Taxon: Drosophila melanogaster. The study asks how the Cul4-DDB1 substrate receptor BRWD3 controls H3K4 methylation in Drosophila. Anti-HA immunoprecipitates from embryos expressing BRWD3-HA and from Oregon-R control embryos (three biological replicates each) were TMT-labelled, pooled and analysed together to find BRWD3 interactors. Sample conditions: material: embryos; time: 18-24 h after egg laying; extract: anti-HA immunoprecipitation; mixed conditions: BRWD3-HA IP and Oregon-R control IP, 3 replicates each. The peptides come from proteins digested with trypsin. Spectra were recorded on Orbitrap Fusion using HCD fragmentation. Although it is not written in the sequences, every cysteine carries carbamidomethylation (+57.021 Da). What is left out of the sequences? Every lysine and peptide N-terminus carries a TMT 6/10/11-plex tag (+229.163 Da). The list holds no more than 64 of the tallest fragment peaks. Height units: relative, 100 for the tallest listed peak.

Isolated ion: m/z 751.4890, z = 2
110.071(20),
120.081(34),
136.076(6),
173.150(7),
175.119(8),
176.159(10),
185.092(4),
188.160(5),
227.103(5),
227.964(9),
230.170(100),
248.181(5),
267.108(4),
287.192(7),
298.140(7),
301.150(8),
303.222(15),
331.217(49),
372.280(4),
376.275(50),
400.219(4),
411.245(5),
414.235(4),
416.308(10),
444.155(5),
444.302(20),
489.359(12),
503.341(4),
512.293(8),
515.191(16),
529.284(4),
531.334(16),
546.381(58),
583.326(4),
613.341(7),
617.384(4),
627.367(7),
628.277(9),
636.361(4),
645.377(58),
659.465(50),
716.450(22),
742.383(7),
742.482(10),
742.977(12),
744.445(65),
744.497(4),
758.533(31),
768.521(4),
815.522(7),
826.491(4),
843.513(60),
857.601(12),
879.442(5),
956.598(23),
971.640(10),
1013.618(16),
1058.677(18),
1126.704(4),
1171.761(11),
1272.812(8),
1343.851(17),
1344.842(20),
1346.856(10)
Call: TISNVVIGLK
P(correct): 0.99
Modifications: only the fixed ones
Theoretical neutral mass: 1500.9645 Da
Error: -0.7 ppm
Cleavages seen: 9 of 9
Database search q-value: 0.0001
Protein: RuvB-like helicase 1 (pont, Q9VH07)
Precursor neutral mass: 1500.963 Da
Order taken from the database: none
Peak assignments: tag ion (230.170), SNV internal (301.150), a1 (303.222), b1 (331.217), y1 (376.275), SNVV internal (400.219), ISNV internal (414.235), a2 (416.308), b2 (444.302), y2 (489.359), a3 (503.341), b3 (531.334), y3 (546.381), a4 (617.384), b4-18 (627.367), b4 (645.377), y4 (659.465), a5 (716.450), precursor-18^2 (742.482), precursor-17^2 (742.977), b5 (744.445), y5 (758.533), a6 (815.522), b6-17 (826.491), b6 (843.513), y6 (857.601), b7 (956.598), y7 (971.640), b8 (1013.618), y8 (1058.677), b9 (1126.704), y9 (1171.761)